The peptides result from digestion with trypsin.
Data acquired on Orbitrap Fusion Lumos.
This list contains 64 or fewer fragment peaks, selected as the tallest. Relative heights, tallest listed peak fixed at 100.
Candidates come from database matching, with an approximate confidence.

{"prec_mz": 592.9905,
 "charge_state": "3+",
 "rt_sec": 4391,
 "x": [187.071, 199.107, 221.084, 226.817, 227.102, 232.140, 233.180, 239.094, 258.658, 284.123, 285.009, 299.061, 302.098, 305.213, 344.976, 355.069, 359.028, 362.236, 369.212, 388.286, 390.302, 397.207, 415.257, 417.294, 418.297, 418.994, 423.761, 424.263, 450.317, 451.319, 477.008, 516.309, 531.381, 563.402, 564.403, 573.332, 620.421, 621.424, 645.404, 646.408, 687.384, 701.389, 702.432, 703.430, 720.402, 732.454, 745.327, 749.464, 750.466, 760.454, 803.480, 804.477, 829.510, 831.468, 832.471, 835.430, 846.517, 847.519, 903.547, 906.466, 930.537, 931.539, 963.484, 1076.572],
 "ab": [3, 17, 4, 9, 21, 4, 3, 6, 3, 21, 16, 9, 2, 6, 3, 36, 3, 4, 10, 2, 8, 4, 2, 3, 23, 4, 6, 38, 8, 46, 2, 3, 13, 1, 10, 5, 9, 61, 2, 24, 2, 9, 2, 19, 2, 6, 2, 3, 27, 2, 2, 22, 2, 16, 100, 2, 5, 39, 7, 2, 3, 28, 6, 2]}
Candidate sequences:
* [+304.2071]-GPGGQIGADFIIN[+0.9840]GR (probable, 85%)
Formula: C72[13C]7H126N20[15N]2O24
Calculated mass: 1775.9491 Da
Precursor mass error: +0.3 ppm
Matched intensity: 6%
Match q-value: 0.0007
Source protein: Penicillin-binding protein activator LpoB (Bd0220, Q6MR79)
Organism: Bdellovibrio bacteriovorus
Stretches of unproven order: P2-G3, F10-N13, G14-R15
Peak assignments:
232.14 y2
305.21 tag ion
362.24 b1
516.31 b3
573.33 b4
701.39 b5
720.40 y6
835.43 y7
906.47 y8
963.48 y9
1076.57 y10